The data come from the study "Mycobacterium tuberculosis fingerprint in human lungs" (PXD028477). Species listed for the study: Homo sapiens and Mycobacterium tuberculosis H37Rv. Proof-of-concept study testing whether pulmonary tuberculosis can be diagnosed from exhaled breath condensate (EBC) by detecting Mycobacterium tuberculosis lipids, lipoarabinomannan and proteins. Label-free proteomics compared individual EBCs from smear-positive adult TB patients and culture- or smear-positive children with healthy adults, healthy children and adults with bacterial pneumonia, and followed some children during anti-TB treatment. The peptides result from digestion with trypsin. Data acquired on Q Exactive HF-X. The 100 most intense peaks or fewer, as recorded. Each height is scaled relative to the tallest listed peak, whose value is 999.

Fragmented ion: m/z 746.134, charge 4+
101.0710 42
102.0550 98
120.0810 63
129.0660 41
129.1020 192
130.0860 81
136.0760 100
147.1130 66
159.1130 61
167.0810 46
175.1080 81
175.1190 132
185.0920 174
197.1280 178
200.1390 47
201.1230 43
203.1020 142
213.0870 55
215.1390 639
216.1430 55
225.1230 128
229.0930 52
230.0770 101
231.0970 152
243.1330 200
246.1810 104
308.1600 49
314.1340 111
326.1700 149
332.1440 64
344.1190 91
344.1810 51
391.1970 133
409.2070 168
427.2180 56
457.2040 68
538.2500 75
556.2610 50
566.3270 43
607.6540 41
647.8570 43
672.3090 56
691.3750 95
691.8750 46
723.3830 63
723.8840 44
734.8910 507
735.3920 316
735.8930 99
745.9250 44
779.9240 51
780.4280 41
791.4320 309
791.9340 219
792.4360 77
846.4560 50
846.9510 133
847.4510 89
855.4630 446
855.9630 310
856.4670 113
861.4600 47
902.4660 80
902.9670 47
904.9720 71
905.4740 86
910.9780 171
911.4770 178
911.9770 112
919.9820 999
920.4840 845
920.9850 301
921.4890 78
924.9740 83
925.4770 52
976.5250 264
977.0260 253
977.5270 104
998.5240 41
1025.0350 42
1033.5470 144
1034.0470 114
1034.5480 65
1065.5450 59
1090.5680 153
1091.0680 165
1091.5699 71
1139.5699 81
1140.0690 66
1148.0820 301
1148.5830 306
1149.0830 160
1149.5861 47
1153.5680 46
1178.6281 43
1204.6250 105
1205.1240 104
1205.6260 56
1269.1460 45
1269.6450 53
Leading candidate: ELTTEIDNNIEQISSYKSEITELRR
How sure: secure, 99%
Modifications: none
Share of listed intensity explained: 83%
From protein: Keratin, type I cytoskeletal 10 (KRT10, P13645)
Residues: 346-370
Protein's organism: Homo sapiens
Measured neutral mass: 2980.507 Da
Order not shown by the fragments: E1-L2, K17-R24
Matched peaks: 101.0710 imm. Q, 102.0550 a1, 136.0760 imm. Y, 175.1080 int(TT-CO), 175.1190 y1, 185.0920 int(TT-H2O), 201.1230 int(IS), 203.1020 int(TT), 213.0870 int(TE-H2O), 215.1390 a2, 216.1430 a2 13C, 225.1230 b2-H2O, 229.0930 int(NN), 230.0770 int(DN), 231.0970 int(TE), 243.1330 b2, 314.1340 int(TTE-H2O), 326.1700 b3-H2O, 332.1440 int(TTE), 344.1190 int(DNN), 344.1810 b3, 427.2180 b4-H2O, 457.2040 int(IDNN), 556.2610 b5-H2O, 566.3270 y9^2+, 647.8570 y10^2+, 691.3750 y11^2+, 691.8750 y11^2+ 13C, 734.8910 y12^2+, 735.3920 y12^2+ 13C, 735.8930 y12^2+ 13C2, 791.4320 y13^2+, 791.9340 y13^2+ 13C, 792.4360 y13^2+ 13C2, 846.4560 y14-H2O^2+, 846.9510 y14-NH3^2+, 847.4510 y14-NH3^2+ 13C, 855.4630 y14^2+, 855.9630 y14^2+ 13C, 856.4670 y14^2+ 13C2, 910.9780 y15-H2O^2+, 911.4770 y15-H2O^2+ 13C, 911.9770 y15-H2O^2+ 13C2, 919.9820 y15^2+, 920.4840 y15^2+ 13C, 920.9850 y15^2+ 13C2, 921.4890 y15^2+ 13C3, 976.5250 y16^2+, 977.0260 y16^2+ 13C, 977.5270 y16^2+ 13C2, 1025.0350 y17-NH3^2+, 1033.5470 y17^2+, 1034.0470 y17^2+ 13C, 1034.5480 y17^2+ 13C2, 1090.5680 y18^2+, 1091.0680 y18^2+ 13C, 1091.5699 y18^2+ 13C2, 1139.5699 y19-NH3^2+, 1140.0690 y19-NH3^2+ 13C, 1148.0820 y19^2+, 1148.5830 y19^2+ 13C, 1149.0830 y19^2+ 13C2, 1149.5861 y19^2+ 13C3, 1204.6250 y20^2+, 1205.1240 y20^2+ 13C, 1205.6260 y20^2+ 13C2, 1269.1460 y21^2+, 1269.6450 y21^2+ 13C